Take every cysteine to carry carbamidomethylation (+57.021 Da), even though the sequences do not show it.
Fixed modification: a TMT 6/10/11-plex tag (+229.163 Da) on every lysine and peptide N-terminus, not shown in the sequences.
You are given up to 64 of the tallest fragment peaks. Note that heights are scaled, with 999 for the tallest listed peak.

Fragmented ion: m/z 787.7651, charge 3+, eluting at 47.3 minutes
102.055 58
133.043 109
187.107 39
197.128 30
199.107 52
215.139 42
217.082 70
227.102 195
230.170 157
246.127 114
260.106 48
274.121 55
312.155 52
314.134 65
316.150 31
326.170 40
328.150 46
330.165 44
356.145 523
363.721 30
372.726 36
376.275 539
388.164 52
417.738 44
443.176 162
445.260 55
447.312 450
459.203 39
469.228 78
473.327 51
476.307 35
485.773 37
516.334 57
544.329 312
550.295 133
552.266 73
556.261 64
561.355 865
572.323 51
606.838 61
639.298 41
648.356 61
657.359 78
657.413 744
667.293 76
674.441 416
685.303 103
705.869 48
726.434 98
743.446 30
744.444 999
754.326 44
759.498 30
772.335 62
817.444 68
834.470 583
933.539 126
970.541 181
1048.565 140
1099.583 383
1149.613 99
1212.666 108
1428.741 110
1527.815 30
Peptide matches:
  TNVISPEELTDVCLNAK (high, 99%)
Modifications: only the fixed ones
Chemical formula: C96[13C]8H175N23[15N]2O34S
Theoretical neutral mass: 2360.2663 Da
Bond coverage: 14 of 16
Neutral mass: 2360.273 Da
Assigned peaks: 376.275 (y1), 447.312 (y2), 561.355 (y3), 674.441 (y4), 834.470 (y5), 417.738 (y5^2), 933.539 (y6), 1048.565 (y7), 1149.613 (y8), 445.260 (b2), 544.329 (b3), 657.413 (b4), 744.444 (b5), 970.541 (b7), 1099.583 (b8), 1212.666 (b9), 1428.741 (b11), 1527.815 (b12), 817.444 (y5-NH3), 726.434 (b5-H2O), 516.334 (a3), 197.128 (internal LT-H2O), 199.107 (internal PE-CO), 215.139 (internal LT), 217.082 (internal TD), 227.102 (internal PE), 246.127 (internal CL-CO), 260.106 (internal VC), 274.121 (internal CL), 312.155 (internal LTD-H2O), 314.134 (internal SPE), 316.150 (internal TDV), 330.165 (internal LTD), 356.145 (internal PEE), 388.164 (internal CLN), 443.176 (internal SPEE), 459.203 (internal CLNA), 469.228 (internal PEEL), 685.303 (internal PEELTD), 102.055 (Imm-E), 133.043 (Imm-C(cam)), 230.170 (intact tag)

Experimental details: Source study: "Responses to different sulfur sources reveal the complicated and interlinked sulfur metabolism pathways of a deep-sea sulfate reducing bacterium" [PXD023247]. The analysed material came from Oceanidesulfovibrio marinus. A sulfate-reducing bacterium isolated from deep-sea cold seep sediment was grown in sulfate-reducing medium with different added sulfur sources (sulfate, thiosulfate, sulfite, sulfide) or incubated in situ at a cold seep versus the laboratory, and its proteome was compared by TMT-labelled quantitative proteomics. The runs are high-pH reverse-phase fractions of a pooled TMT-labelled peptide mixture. Sample details: run type: fraction series; strain: CS1; material: cells. The protease here was trypsin. How were the spectra acquired? On Q Exactive Plus, using HCD.